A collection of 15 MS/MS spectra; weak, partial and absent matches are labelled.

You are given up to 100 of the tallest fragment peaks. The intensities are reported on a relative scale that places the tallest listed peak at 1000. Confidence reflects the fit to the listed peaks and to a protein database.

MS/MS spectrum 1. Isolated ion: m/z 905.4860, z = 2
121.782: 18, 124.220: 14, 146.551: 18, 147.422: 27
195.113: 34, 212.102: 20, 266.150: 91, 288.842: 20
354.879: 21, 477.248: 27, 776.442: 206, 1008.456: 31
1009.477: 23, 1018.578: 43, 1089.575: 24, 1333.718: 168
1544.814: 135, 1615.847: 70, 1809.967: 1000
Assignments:
  195.113 b2
  266.150 b3
  477.248 b5
  776.442 y8
  1018.578 y10
  1333.718 y13
  1544.814 y15
  1615.847 y16
  1809.967 precursor
Candidate: PPAPNPFALEPAPAPAPR
Match probability: 0.90
Other candidates: none
Mods: none
Backbone bonds with an ion: 5 of 17
Species: Trichoplusia ni
Neutral mass: 1808.957 Da
Cleavage: one end was not made by the enzyme
Stretches of unproven order: P4-N5, P6-A8, L9-E10, P11-R18

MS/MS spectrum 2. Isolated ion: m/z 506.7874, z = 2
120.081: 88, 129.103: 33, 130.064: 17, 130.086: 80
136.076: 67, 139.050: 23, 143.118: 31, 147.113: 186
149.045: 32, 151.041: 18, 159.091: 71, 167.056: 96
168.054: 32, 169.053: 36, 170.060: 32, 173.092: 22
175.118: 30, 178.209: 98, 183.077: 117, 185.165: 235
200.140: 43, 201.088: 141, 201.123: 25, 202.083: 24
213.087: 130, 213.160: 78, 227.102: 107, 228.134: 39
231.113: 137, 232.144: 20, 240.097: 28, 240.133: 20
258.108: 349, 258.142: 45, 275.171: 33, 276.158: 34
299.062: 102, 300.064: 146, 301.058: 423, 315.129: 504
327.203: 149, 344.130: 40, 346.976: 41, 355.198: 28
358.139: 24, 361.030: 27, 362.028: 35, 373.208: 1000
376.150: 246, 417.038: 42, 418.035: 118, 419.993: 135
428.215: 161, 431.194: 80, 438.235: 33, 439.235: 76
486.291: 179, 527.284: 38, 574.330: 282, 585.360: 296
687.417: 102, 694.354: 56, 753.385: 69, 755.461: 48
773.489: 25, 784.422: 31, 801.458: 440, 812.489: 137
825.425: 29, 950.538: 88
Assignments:
  129.103 y1-H2O
  130.086 y1-NH3
  147.113 y1
  173.092 a2
  183.077 b2-H2O
  185.165 internal-IV-CO
  201.088 b2
  213.160 internal-IV
  227.102 internal-PE
  228.134 internal-GGI
  240.097 b3-H2O
  258.108 b3
  258.142 y2-H2O
  276.158 y2
  315.129 b4
  327.203 internal-GGIV
  355.198 y3-H2O
  373.208 y3
  428.215 b5
  486.291 y4
  527.284 b6
  585.360 y5
  755.461 y7
  812.489 y8
Candidate: [Formyl]-TAGGIVIPEK
Match probability: 0.90
Other candidates: none
Mods: formylation on the N-terminus
Backbone bonds with an ion: 8 of 9
Neutral mass: 1011.560 Da
Stretches of unproven order: T1-A2

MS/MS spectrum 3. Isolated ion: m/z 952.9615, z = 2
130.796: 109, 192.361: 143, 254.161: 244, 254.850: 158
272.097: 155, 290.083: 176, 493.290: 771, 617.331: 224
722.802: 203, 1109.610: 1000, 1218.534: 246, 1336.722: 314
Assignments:
  254.161 b2
  290.083 y2-H2O
  493.290 b5
  617.331 internal-PPPPLD
  1109.610 b11
  1218.534 y11
  1336.722 b13
Candidate: PRPAAPPPPLDLNSSSEC[Carbamidomethyl]
Match probability: 0.90
Other candidates: none
Mods: carbamidomethylation on C18
Backbone bonds with an ion: 5 of 17
Species: Trichoplusia ni
Neutral mass: 1903.908 Da
Stretches of unproven order: P1-R2, P3-A5, P8-D11, L12-N13, S14-C18

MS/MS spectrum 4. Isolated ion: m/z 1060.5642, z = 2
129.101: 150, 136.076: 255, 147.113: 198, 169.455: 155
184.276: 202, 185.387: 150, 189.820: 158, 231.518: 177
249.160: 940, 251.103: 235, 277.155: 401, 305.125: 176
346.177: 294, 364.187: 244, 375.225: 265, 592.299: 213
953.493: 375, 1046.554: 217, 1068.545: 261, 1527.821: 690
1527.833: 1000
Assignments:
  129.101 y1-H2O
  136.076 Imm-Y
  147.113 y1
  249.160 a2
  251.103 internal-YS
  277.155 b2
  346.177 b3-H2O
  364.187 b3
  375.225 y3
  592.299 b5
  1527.821 y13
Candidate: LYSLDPEQKEELVSIIDK via the M+1 peak
Match probability: 0.90
Other candidates: none
Mods: none
Backbone bonds with an ion: 5 of 17
Neutral mass: 2119.114 Da (M+1 peak)
Stretches of unproven order: L1-Y2, L4-D5, P6-I15, I16-D17

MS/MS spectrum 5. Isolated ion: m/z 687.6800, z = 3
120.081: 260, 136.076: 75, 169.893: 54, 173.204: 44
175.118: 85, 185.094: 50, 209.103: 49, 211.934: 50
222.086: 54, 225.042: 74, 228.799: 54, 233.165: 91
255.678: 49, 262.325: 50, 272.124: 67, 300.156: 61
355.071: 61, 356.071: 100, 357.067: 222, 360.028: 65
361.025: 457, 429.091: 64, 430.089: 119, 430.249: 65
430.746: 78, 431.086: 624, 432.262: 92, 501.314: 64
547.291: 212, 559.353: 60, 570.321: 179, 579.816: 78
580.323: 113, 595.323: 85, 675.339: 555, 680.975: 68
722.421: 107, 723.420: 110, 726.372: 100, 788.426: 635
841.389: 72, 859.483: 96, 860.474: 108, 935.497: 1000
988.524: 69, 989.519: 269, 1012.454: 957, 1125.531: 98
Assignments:
  120.081 Imm-F
  175.118 y1
  209.103 b2
  432.262 y4
  547.291 y5
  595.323 b6
  675.339 y6
  726.372 b7
  788.426 y7
  841.389 b8
  935.497 y8
  1012.454 b10
  1125.531 b11
Candidate: HATLTAMDNGLFLQDLGSR via the M+1 peak
Match probability: 0.99
Other candidates: none
Mods: none
Backbone bonds with an ion: 11 of 18
Species: Trichoplusia ni
Neutral mass: 2060.018 Da (M+1 peak)
Stretches of unproven order: H1-A2, T3-A6, N9-G10, L16-S18

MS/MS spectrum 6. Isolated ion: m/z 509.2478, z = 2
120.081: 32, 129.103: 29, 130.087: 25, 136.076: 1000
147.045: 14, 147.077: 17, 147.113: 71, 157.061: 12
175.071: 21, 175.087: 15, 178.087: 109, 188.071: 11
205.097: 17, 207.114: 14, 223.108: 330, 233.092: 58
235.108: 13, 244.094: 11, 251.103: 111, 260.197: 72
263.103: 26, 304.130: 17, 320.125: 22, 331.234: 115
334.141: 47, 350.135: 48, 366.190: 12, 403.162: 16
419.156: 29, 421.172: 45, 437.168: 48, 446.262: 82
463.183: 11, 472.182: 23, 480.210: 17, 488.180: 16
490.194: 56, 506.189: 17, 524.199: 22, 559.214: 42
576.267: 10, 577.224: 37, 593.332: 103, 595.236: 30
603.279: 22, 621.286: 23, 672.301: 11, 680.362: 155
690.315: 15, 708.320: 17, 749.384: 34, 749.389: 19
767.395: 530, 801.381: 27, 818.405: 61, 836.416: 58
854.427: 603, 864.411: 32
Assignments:
  120.081 Imm-F
  129.103 y1-H2O
  130.087 y1-NH3
  136.076 Imm-Y
  147.077 internal-SS-CO
  147.113 y1
  157.061 internal-SS-H2O
  175.071 internal-SS
  207.114 internal-SF-CO
  223.108 a2
  233.092 b2-H2O
  235.108 internal-SF
  251.103 b2
  260.197 y2
  263.103 internal-FD
  320.125 b3-H2O
  331.234 y3
  334.141 internal-FDA
  350.135 internal-SFD
  421.172 internal-SFDA
  437.168 internal-SSFD
  446.262 y4
  593.332 y5
  680.362 y6
  749.384 y7-H2O
  767.395 y7
  836.416 y8-H2O
  854.427 y8
Candidate: YSSSFDALK
Match probability: 0.99
Other candidates: none
Mods: none
Backbone bonds with an ion: 8 of 8
Neutral mass: 1016.481 Da
Cleavage: one end was not made by the enzyme
Stretches of unproven order: none

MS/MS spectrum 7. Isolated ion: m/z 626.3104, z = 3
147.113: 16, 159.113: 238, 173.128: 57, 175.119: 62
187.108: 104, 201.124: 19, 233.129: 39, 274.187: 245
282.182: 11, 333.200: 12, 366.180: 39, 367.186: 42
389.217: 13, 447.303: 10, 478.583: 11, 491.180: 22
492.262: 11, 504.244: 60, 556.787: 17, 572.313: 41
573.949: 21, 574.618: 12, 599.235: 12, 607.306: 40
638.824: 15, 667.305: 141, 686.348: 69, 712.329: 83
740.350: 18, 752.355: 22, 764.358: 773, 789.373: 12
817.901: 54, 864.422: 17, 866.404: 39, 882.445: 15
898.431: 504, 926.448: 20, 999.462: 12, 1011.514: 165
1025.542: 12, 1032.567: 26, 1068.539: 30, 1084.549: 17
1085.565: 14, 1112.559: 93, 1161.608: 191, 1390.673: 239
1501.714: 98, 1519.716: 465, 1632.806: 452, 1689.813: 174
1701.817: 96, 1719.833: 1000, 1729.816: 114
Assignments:
  159.113 a2
  175.119 y1
  187.108 b2
  274.187 y2
  282.182 b3-H2O
  389.217 y3
  491.180 internal-PYDD
  504.244 y4
  556.787 b10++
  667.305 y5
  686.348 b6
  764.358 y6
  898.431 b8
  1011.514 b9
  1112.559 b10
  1689.813 y14
  1701.817 b15
Candidate: SVLDRDPDITPYDDVR via the M+1 peak
Match probability: 0.99
Other candidates: none
Mods: none
Backbone bonds with an ion: 10 of 15
Neutral mass: 1875.909 Da (M+1 peak)
Stretches of unproven order: S1-V2, L3-D6, P7-D8

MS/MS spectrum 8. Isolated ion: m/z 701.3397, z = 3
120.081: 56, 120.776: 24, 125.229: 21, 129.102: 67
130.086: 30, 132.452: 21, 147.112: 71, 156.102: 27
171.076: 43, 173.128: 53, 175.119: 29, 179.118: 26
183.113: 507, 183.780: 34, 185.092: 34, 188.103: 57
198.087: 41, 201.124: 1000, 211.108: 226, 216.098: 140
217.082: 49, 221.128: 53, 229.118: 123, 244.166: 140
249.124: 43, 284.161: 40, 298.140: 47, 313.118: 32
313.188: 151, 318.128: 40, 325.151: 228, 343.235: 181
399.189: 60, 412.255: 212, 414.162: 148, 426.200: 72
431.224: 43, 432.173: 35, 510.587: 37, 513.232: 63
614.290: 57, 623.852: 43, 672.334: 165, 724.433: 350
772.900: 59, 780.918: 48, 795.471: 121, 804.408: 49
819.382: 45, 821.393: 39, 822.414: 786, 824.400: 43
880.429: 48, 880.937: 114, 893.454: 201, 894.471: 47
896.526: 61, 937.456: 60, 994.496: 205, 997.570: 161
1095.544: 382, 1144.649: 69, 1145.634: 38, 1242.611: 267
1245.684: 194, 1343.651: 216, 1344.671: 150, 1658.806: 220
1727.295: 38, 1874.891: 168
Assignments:
  120.081 Imm-F
  129.102 y1-H2O
  130.086 y1-NH3
  147.112 y1
  185.092 internal-PS
  188.103 internal-NT-CO
  198.087 internal-NT-H2O
  201.124 a2
  211.108 b2-H2O
  216.098 internal-NT
  217.082 internal-TD
  221.128 internal-TF-CO
  229.118 b2
  249.124 internal-TF
  313.188 internal-PSK
  318.128 internal-TDT
  325.151 b3-H2O
  343.235 y3
  412.255 y4-H3PO4
  426.200 b4-H2O
  432.173 internal-NTDT
  672.334 y12++
  724.433 y7-H3PO4
  780.918 y15-H3PO4++
  795.471 y8-H3PO4
  804.408 y7-H2O
  821.393 y15-NH3++
  822.414 y7
  880.429 y16++
  893.454 y8
  896.526 y9-H3PO4
  937.456 y17++
  994.496 y9
  997.570 y10-H3PO4
  1095.544 y10
  1144.649 y11-H3PO4
  1242.611 y11
  1245.684 y12-H3PO4
  1343.651 y12
  1658.806 y15
Candidate: EVNTDTVTFTTAPSKS[Phospho]PVK
Match probability: 0.98
Other candidates: none
Mods: phosphorylation on S16
Backbone bonds with an ion: 11 of 18
Species: Trichoplusia ni
Neutral mass: 2100.997 Da
Stretches of unproven order: E1-V2, D5-V7, P13-S16, P17-V18

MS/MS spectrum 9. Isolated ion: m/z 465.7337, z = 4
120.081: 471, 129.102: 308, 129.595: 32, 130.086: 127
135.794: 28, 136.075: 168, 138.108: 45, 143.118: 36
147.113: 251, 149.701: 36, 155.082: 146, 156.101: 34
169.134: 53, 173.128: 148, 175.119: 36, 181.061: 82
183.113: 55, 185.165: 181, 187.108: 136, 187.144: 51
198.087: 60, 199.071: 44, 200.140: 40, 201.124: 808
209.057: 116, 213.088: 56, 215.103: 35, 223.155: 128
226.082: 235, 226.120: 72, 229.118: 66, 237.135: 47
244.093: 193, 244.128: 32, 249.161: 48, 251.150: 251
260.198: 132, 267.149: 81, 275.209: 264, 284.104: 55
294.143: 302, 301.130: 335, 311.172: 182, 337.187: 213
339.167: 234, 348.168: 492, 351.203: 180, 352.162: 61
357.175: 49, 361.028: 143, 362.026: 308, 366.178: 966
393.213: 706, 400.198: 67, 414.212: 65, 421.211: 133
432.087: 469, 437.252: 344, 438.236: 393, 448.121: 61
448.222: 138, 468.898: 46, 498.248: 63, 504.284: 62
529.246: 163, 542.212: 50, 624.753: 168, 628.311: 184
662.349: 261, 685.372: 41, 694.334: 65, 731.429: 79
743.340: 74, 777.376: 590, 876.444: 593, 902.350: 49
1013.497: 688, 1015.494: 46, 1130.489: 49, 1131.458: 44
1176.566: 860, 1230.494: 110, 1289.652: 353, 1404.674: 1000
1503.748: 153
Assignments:
  129.102 y1-H2O
  129.595 y2-NH3++
  130.086 y1-NH3
  136.075 Imm-Y
  138.108 y2++
  147.113 y1
  187.108 y3-NH3++
  201.124 internal-DL-CO
  215.103 internal-VD
  226.082 b2-H2O
  229.118 internal-DL
  237.135 internal-HV
  244.093 b2
  244.128 y4-NH3++
  275.209 y2
  301.130 internal-YH
  339.167 b3-H2O
  352.162 internal-HVN[Deamidated]
  357.175 b3
  400.198 internal-YHV
  414.212 internal-LYH
  438.236 b4-H2O
  468.898 y12+++
  498.248 y9-H2O++
  504.284 y4
  662.349 y6
  694.334 y12-NH3++
  777.376 y7
  876.444 y8
  1013.497 y9
  1176.566 y10
  1289.652 y11
  1404.674 y12
  1503.748 y13
Candidate: ENLVDLYHVN[Deamidated]GTNDKK
Match probability: 0.99
Other candidates: none
Mods: deamidation on N10
Backbone bonds with an ion: 12 of 15
Species: Trichoplusia ni
Neutral mass: 1858.906 Da
Stretches of unproven order: E1-N2, G11-T12, N13-D14

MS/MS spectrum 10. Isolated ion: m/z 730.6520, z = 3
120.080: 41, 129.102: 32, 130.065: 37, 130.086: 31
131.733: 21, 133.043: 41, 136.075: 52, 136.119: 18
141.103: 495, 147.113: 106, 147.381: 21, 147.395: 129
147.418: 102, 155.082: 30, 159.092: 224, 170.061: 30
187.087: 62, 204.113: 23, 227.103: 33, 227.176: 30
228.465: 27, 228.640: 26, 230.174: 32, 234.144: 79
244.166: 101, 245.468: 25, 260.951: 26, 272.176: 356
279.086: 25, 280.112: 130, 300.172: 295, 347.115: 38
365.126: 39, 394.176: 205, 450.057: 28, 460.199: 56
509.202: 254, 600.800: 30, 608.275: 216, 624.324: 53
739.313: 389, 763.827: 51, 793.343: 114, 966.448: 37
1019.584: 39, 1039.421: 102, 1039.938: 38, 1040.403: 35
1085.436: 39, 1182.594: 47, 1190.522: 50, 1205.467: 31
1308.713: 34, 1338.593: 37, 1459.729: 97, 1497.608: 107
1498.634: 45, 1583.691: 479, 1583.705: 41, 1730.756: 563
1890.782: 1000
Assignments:
  120.080 Imm-F
  129.102 y1-H2O
  130.086 y1-NH3
  133.043 Imm-C(cam)
  147.113 y1
  155.082 internal-GP
  159.092 Imm-W
  234.144 y2
  272.176 a2
  300.172 b2
  365.126 internal-C[Carbamidomethyl]FG
  394.176 y3
  460.199 b3
  509.202 y4
  608.275 y5
  739.313 y6
  763.827 y14++
  966.448 y8
  1583.691 y15
  1730.756 y16
  1890.782 y17
Candidate: IWC[Carbamidomethyl]FGPEGTGPNIMVDC[Carbamidomethyl]SK + a sodium ion in place of a proton (+21.982 Da) (site open)
Match probability: 0.90
Other candidates: none
Neutral mass: 2188.934 Da

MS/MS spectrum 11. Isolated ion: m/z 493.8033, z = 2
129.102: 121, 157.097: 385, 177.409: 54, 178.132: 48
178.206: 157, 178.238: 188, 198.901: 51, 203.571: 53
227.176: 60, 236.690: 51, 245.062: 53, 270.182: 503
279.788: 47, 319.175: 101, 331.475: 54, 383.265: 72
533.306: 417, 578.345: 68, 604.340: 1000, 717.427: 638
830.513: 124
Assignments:
  129.102 a1
  157.097 b1
  227.176 internal-LL
  270.182 b2
  319.175 y3
  383.265 b3
  533.306 y5
  604.340 y6
  717.427 y7
  830.513 y8
Candidate: [Carbamyl]-LLLATLSGR
Match probability: 0.90
Other candidates: none
Mods: carbamylation on the N-terminus
Backbone bonds with an ion: 5 of 8
Neutral mass: 985.592 Da
Stretches of unproven order: T5-L6, S7-R9

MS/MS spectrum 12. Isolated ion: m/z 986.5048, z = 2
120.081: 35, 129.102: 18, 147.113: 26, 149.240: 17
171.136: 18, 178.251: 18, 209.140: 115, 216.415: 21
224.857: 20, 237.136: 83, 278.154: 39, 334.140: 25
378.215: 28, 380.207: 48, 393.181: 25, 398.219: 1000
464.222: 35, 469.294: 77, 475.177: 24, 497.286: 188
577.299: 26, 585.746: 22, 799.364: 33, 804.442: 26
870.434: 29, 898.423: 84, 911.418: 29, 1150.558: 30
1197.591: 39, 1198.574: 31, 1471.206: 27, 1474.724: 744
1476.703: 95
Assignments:
  120.081 Imm-F
  129.102 y1-H2O
  147.113 y1
  209.140 internal-HV-CO
  237.136 internal-HV
  278.154 y2
  380.207 b3-H2O
  393.181 y3
  398.219 b3
  464.222 y4
  469.294 a4
  497.286 b4
  577.299 y5
  804.442 y7
  1150.558 y11
  1474.724 y14
Candidate: FLHVPVQSGSDQVLADMK via the M+1 peak
Match probability: 0.99
Other candidates: none
Mods: none
Backbone bonds with an ion: 9 of 17
Species: Trichoplusia ni
Neutral mass: 1970.995 Da (M+1 peak)
Stretches of unproven order: F1-H3, P5-Q7, S8-D11, Q12-V13

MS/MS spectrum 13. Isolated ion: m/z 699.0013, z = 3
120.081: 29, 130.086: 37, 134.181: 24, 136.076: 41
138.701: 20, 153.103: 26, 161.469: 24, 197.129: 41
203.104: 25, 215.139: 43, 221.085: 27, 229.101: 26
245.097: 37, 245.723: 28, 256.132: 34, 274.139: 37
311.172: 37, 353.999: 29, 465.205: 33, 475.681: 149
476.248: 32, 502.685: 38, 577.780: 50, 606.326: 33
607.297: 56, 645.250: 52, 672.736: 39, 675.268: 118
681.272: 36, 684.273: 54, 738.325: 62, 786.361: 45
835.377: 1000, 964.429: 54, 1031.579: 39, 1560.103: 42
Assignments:
  203.104 b2
  229.101 internal-PM
  256.132 b3-H2O
  274.139 b3
  476.248 y4
  607.297 y5
  738.325 y6
  786.361 b8-H2O
  835.377 y7
  964.429 y8
Candidate: TTAINSDTVNLEPMMDVSR via the M+1 peak
Match probability: 0.90
Other candidates: none
Mods: none
Backbone bonds with an ion: 7 of 18
Species: Trichoplusia ni
Neutral mass: 2093.982 Da (M+1 peak)
Stretches of unproven order: I4-L11, D16-R19

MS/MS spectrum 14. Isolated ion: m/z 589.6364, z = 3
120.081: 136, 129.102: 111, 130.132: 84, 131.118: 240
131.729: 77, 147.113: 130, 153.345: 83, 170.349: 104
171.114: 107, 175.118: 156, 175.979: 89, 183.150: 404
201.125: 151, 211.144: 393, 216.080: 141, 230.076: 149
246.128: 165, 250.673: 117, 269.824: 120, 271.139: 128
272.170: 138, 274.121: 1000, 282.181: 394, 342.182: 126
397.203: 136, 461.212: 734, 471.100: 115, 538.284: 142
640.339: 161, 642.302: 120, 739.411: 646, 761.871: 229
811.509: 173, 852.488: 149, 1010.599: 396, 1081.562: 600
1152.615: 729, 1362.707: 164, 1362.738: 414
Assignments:
  129.102 y1-H2O
  147.113 y1
  183.150 internal-PI-CO
  211.144 internal-PI
  230.076 internal-N[Deamidated]N
  246.128 a2
  274.121 b2
  282.181 internal-PIA
  342.182 internal-MPI
  640.339 y5
  739.411 y6
  852.488 y7
  1081.562 y9
  1152.615 y10
  1362.738 y12
Candidate: IC[Carbamidomethyl]MPIAN[Deamidated]NIVQDHLK
Match probability: 0.60
Other candidates: IC[Carbamidomethyl]MPIANN[Deamidated]IVQDHLK, probability 0.40
Species: Trichoplusia ni
Neutral mass: 1765.887 Da

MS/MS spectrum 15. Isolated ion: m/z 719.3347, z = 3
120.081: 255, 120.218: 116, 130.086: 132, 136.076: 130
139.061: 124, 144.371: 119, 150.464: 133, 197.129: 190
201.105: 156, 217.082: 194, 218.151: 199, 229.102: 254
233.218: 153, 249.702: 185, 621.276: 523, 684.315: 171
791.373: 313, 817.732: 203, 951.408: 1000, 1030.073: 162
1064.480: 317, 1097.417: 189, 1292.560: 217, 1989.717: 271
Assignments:
  130.086 y1-NH3
  136.076 Imm-Y
  201.105 internal-PM-CO
  218.151 y2
  229.102 internal-PM
  621.276 y6
  791.373 y8
  951.408 y9
  1064.480 y10
  1292.560 y12
Candidate: EIADYAISPMIC[Carbamidomethyl]GIC[Carbamidomethyl]AGDAK via the M+1 peak
Match probability: 0.90
Other candidates: none
Mods: carbamidomethylation on C12 and carbamidomethylation on C15
Backbone bonds with an ion: 6 of 19
Neutral mass: 2154.982 Da (M+1 peak)
Stretches of unproven order: E1-S8, P9-M10, G13-I14, C15-D18, A19-K20

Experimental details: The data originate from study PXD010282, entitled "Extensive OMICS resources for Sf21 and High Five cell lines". Organisms in this study: Spodoptera frugiperda and Trichoplusia ni. Protein digestion was performed with trypsin. Fragment m/z values are singly charged equivalents where a charge could be assigned, and as recorded otherwise.